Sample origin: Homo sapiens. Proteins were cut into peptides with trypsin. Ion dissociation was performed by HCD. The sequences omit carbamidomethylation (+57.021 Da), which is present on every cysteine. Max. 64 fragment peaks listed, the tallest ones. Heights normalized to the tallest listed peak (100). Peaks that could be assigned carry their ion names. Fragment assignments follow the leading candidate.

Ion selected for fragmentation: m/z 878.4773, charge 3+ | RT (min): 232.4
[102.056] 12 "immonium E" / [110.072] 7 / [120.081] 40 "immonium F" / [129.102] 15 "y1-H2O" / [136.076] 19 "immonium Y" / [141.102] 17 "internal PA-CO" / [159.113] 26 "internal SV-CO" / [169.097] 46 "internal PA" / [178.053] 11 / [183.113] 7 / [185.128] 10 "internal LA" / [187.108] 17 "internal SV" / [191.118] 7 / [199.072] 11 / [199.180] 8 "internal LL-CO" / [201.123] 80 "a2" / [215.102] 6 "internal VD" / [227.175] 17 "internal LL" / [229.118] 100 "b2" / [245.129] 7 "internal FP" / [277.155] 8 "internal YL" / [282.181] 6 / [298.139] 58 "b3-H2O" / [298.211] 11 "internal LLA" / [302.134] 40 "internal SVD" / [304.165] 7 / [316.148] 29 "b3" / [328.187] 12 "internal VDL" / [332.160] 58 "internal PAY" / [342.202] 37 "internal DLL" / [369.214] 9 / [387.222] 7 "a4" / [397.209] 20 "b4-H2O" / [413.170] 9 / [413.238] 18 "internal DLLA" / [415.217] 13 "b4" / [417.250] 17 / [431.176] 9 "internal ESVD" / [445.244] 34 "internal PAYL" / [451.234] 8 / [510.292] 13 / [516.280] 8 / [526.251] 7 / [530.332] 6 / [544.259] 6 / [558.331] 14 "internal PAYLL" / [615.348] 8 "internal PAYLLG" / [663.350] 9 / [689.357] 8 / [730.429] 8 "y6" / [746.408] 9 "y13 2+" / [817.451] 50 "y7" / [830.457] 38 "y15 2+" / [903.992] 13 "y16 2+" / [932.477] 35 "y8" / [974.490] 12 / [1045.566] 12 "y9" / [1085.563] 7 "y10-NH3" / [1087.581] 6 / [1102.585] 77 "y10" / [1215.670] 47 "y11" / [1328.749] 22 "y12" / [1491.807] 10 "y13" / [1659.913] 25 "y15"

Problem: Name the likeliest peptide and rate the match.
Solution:
1. VESVDLLAFPAYLLGIDSGRLQEK [98%]

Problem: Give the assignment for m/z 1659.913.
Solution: The peak at m/z 1659.913 is y15: the last 15 residues (PAYLLGIDSGRLQEK), charge 1+.

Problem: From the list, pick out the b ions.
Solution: b2, b3 and b4.